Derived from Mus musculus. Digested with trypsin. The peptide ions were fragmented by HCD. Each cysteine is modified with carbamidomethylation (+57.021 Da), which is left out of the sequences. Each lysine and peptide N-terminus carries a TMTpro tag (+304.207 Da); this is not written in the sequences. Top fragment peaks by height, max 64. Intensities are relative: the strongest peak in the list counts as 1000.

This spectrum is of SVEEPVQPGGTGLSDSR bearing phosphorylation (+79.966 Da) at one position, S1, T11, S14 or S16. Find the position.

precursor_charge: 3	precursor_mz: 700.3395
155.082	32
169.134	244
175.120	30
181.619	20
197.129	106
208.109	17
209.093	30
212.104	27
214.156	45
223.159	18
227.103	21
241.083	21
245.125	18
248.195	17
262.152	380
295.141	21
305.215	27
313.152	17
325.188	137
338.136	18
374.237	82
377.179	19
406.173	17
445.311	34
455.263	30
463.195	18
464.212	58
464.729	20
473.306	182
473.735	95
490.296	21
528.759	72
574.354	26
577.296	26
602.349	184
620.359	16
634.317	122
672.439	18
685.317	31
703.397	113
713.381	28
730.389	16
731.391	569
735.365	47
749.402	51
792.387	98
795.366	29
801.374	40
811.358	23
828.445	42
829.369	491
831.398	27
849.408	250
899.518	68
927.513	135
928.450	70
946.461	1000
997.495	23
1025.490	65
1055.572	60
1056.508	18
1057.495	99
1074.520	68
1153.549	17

Fits S1, not T11: b4 at 829.369, y9 at 849.408 and y10 at 946.461. The site that agrees with b4 at 829.369, y9 at 849.408 and y10 at 946.461 is S1 and not S14. y2 at 262.152, b4 at 829.369 and y10 at 946.461: consistent with S1, not with S16. The site is S1, that is, S[+79.9663]VEEPVQPGGTGLSDSR.

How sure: almost certain
Peaks accounted for: {"y1 +R": 175.120, "y2 +S": 262.152, "y3 +D": 377.179, "y4 +S": 464.212, "y5 +L": 577.296, "y6 +G": 634.317, "y7 +T": 735.365, "y8 +G": 792.387, "y9 +G": 849.408, "y10 +P": 946.461, "y10++": 473.735, "y11 +Q": 1074.520, "b4": 829.369, "b6 +PV": 1025.490, "b7 +Q": 1153.549, "y2-NH3": 245.125, "y9-H2O": 831.398, "y10-H2O": 928.450, "y10-H2O++": 464.729, "y11-H2O": 1056.508, "y11-NH3": 1057.495, "y11-H2O++": 528.759, "b2-H3PO4": 473.306, "b3-H3PO4": 602.349, "b4-H3PO4": 731.391, "b4-H2O": 811.358, "b5-H3PO4": 828.445, "b6-H3PO4": 927.513, "b7-H3PO4": 1055.572, "a4": 801.374, "a6": 997.495, "int PG": 155.082, "int PV-CO": 169.134, "int PV": 197.129, "int EP-H2O": 209.093, "int PGG": 212.104, "int EP": 227.103, "int PGGT": 313.152, "int PVQ": 325.188, "intact tag": 305.215}